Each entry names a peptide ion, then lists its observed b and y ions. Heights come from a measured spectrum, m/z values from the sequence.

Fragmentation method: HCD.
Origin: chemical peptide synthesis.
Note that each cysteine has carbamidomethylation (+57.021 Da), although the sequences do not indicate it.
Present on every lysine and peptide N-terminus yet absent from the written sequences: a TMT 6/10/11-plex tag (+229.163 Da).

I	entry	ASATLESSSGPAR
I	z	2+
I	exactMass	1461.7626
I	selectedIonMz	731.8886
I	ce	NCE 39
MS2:
175.12	1000 = y1+
301.21	600 = b1+
343.21	210 = y3+
388.24	490 = b2+
400.23	230 = y4+
459.28	460 = b3+
560.32	510 = b4+
574.29	210 = y6+
661.33	630 = y7+
673.41	320 = b5+
790.37	230 = y8+
802.45	410 = b6+
889.48	170 = b7+
903.45	240 = y9+
976.51	160 = b8+
1004.50	240 = y10+
1075.54	130 = y11+
1120.57	220 = b10+
1162.57	520 = y12+
1288.66	180 = b12+

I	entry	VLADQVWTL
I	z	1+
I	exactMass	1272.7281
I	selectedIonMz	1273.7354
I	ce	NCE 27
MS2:
329.24	110 = b1+
442.32	130 = b2+
513.36	150 = b3+
628.39	520 = b4+
756.45	470 = b5+
855.51	1000 = b6+
945.50	20 = y8+
1041.59	460 = b7+
1142.64	290 = b8+

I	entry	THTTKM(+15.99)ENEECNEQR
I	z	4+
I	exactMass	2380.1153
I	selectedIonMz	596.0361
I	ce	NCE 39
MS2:
175.12	270 = y1+
303.18	650 = y2+
392.23	80 = b6+++
432.22	290 = y3+
473.26	180 = b8+++
514.32	70 = b5++
516.27	150 = b9+++
546.26	730 = y4+
559.28	110 = b10+++
706.29	1000 = y5+
709.38	240 = b8++
773.90	110 = b9++
835.34	360 = y6+
838.42	100 = b10++
964.38	110 = y7+

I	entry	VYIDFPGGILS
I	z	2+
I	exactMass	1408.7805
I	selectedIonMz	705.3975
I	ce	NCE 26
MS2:
219.13	160 = y2+
329.24	10 = b1+
492.30	20 = b2+
543.31	90 = y6+
605.39	40 = b3+
720.41	240 = b4+
867.48	800 = b5+
1021.56	70 = b7+
1078.58	1000 = b8+
1191.66	540 = b9+

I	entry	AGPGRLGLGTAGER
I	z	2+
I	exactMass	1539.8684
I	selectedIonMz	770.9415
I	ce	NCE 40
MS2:
175.12	1000 = y1+
301.21	351 = b1+
304.16	41 = y2+
358.23	270 = b2+
361.18	81 = y3+
419.76	14 = b7++
432.22	81 = y4+
455.28	27 = b3+
504.81	14 = b9++
512.30	68 = b4+
533.27	41 = y5+
555.34	41 = b10++
590.29	108 = y6+
590.85	68 = b11++
592.33	81 = y12++
619.36	68 = b12++
620.84	81 = y13++
668.40	81 = b5+
683.89	230 = b13++
703.37	54 = y7+
760.39	176 = y8+
781.49	27 = b6+
838.51	14 = b7+
873.48	243 = y9+
951.59	27 = b8+
1008.62	27 = b9+
1109.66	27 = b10+
1183.65	41 = y12+
1237.72	41 = b12+
1240.68	27 = y13+
1366.76	432 = b13+

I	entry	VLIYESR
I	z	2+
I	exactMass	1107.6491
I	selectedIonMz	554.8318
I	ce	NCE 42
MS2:
175.12	470 = y1+
262.15	1000 = y2+
329.24	480 = b1+
391.19	30 = y3+
442.32	570 = b2+
554.26	60 = y4+
555.41	390 = b3+
667.34	50 = y5+
718.47	120 = b4+
780.43	100 = y6+
847.51	60 = b5+

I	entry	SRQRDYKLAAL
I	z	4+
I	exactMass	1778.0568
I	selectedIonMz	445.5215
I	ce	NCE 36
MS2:
132.10	523 = y1+
203.14	227 = y2+
237.16	68 = b2++
253.16	45 = b4+++
291.50	841 = b5+++
379.24	136 = b4++
436.75	727 = b5++
464.94	227 = b7+++
473.30	68 = b2+
488.29	205 = y10+++
502.64	386 = b8+++
518.28	68 = b6++
526.32	1000 = b9+++
549.99	341 = b10+++
589.86	114 = y8++
601.36	68 = b3+
653.89	68 = y9++
907.58	68 = y6+

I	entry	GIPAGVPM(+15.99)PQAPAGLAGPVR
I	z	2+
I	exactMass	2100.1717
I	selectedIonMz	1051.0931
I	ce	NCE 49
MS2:
175.12	140 = y1+
287.19	1000 = b1+
371.24	20 = y3+
400.28	440 = b2+
428.26	60 = y4+
497.33	40 = b3+
499.30	40 = y5+
568.37	110 = b4+
612.38	10 = y6+
625.39	150 = b5+
669.40	30 = y7+
724.46	40 = b6+
740.44	20 = y8+
837.49	90 = y9+
908.53	40 = y10+
1036.59	20 = y11+
1133.64	50 = y12+

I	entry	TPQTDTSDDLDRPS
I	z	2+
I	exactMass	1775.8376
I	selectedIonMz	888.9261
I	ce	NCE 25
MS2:
203.10	80 = y2+
331.22	1000 = b1+
359.20	740 = y3+
556.33	60 = b3+
587.31	570 = y5+
657.38	30 = b4+
702.34	450 = y6+
723.82	250 = y13++
772.40	510 = b5+
787.88	680 = b12++
836.40	50 = b13++
873.45	50 = b6+
904.40	40 = y8+
1005.45	430 = y9+
1075.51	300 = b8+
1190.54	240 = b9+
1221.52	30 = y11+
1418.65	140 = b11+
1446.63	170 = y13+

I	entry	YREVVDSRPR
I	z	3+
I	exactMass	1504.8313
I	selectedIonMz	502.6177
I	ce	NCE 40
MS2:
175.12	290 = y1+
214.64	10 = y3++
258.16	1000 = y4++
272.17	260 = y2+
275.17	150 = b2++
315.67	10 = y5++
339.69	150 = b3++
389.23	50 = b4++
393.23	80 = b1+
414.74	40 = y7++
438.76	40 = b5++
496.27	580 = b6++
515.30	150 = y4+
539.79	70 = b7++
549.33	20 = b2+
617.84	20 = b8++
630.33	60 = y5+
678.38	20 = b3+
729.40	20 = y6+
777.45	20 = b4+
876.51	30 = b5+
991.54	200 = b6+
1078.57	20 = b7+

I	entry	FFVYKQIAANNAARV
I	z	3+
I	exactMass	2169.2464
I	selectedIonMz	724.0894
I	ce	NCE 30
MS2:
377.24	310 = b1+
416.26	60 = y4+
524.31	180 = b2+
572.35	330 = b5++
623.38	130 = b3+
636.38	600 = b6++
692.92	1000 = b7++
715.38	320 = y7+
728.44	450 = b8++
763.96	230 = b9++
774.45	230 = y12++
786.42	560 = y8+
820.98	200 = b10++
823.98	190 = y13++
878.00	170 = b11++
897.51	460 = y14++
899.51	170 = y9+
913.52	180 = b12++
949.04	90 = b13++
1027.56	100 = y10+